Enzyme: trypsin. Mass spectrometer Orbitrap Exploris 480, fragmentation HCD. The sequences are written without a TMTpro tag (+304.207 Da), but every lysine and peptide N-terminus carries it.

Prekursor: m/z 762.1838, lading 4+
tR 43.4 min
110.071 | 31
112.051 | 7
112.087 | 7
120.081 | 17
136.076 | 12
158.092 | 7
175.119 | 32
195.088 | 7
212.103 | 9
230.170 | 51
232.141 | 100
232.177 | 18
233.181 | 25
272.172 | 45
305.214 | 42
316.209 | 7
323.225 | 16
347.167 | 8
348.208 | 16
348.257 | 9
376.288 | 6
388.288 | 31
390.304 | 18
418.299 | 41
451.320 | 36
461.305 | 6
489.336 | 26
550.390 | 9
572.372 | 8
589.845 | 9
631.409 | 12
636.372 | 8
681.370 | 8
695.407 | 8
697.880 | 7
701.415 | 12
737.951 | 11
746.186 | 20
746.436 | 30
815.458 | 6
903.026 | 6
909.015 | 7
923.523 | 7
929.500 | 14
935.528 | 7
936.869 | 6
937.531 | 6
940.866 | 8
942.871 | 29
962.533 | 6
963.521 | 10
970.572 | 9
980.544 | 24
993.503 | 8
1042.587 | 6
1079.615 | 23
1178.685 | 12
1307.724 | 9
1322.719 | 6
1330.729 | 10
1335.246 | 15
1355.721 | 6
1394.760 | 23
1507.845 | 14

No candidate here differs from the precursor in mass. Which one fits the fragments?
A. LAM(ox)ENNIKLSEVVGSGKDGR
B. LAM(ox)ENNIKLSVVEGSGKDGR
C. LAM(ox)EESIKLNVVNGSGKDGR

A = LAM(ox)ENNIKLSEVVGSGKDGR.

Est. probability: 0.99
Peak labels: Imm-R-NH3 112.087 | y1-NH3 158.092 | y1 175.119 | y2 232.141 | tag ion 305.214 | y3 347.167 | a1 390.304 | b1 418.299 | b2 489.336 | b3-CH4SO 572.372 | y9^2+ 589.845 | b3 636.372 | y11^2+ 697.880 | b4-CH4SO 701.415 | precursor-CH4SO^4+ 746.186 | precursor-CH4SO^4+ isotope 746.436 | b5-CH4SO 815.458 | y6 923.523 | b6-CH4SO 929.500 | y7-H2O 962.533 | y7-NH3 963.521 | y13^2+ 970.572 | y7 980.544 | b6 993.503 | b7-CH4SO 1042.587 | y8 1079.615 | y9 1178.685 | y10 1307.724 | y11 1394.760 | y12 1507.845